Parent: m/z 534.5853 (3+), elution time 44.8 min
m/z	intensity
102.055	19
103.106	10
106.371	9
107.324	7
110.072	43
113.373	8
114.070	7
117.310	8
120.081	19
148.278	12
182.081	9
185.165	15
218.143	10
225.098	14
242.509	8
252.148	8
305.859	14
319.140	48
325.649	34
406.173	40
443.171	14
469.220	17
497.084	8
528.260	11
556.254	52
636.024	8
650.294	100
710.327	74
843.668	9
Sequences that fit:
* THGM[+15.9949]LPGLEPFSHY: 0.95
* TH[+15.9949]GMLPGLEPFSHY: 0.05
Too few site-determining ions to place the modification firmly.
Formula: C73H104N18O21S
Monoisotopic mass: 1600.7344 Da
Precursor error: -0.2 ppm
Bond coverage: 7 of 13
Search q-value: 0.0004
From protein: Neuronal cell adhesion molecule (NRCAM, Q92823)
Position in protein: 911-924
Specificity: one end was not made by the enzyme
Ions assigned for the leading candidate: imm. E (102.055), imm. H (110.072), imm. F (120.081), y1 (182.081), int. SH (225.098), y2 (319.140), y5(2+) (325.649), y3 (406.173), b4 (443.171), int. PFSH (469.220), a5 (528.260), b5 (556.254), y5 (650.294), b7 (710.327)

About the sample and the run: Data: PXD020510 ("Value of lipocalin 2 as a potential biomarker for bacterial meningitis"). Source organism: Homo sapiens. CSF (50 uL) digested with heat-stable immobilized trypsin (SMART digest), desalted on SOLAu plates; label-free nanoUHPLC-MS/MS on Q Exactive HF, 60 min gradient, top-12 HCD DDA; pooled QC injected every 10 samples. Enzymatic digestion was performed using trypsin. Tandem mass spectra were obtained on Q Exactive HF.